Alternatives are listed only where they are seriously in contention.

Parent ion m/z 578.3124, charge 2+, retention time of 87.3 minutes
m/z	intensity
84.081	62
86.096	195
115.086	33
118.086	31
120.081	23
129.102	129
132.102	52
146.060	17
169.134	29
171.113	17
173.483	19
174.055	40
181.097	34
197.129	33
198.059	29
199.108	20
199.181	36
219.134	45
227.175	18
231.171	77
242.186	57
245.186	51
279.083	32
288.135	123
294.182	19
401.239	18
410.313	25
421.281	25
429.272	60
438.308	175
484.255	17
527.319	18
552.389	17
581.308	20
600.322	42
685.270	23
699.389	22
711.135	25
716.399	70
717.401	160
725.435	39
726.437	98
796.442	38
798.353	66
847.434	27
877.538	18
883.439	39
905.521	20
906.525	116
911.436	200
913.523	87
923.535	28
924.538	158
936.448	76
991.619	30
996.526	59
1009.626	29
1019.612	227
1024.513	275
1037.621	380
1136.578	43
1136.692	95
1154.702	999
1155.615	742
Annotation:
m/z 132.102: y_1
m/z 245.186: y_2
m/z 877.538: y_7
m/z 279.083: b_2
m/z 685.270: b_5
m/z 798.353: b_6
m/z 911.436: b_7
m/z 1024.513: b_8
m/z 227.175: y_2-H2O
m/z 847.434: b_7-CH4SO
m/z 883.439: a_7
m/z 996.526: a_8
m/z 1155.615: precursor
m/z 84.081: immonium K-NH3
m/z 86.096: immonium L/I
What it could be:
  M[Oxidation]MYKDILLL (0.55)
  MM[Oxidation]YKDILLL (0.45)
The fragments leave the site open.
Protein: Hepatocyte nuclear factor 4-gamma (HNF4G, Q14541) | Position in protein: 189-197

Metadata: Origin (species): Homo sapiens. Experimental condition: run type: fraction series; strain: SK-N-MC expressing HLA-A*02:01; material: cells; health: Ewing sarcoma; treatment: untreated; extract: HLA class I peptides (bb7.2 immunoprecipitation); fraction: 1. No protease digestion was performed before the peptides were measured. Instrument | Orbitrap Fusion.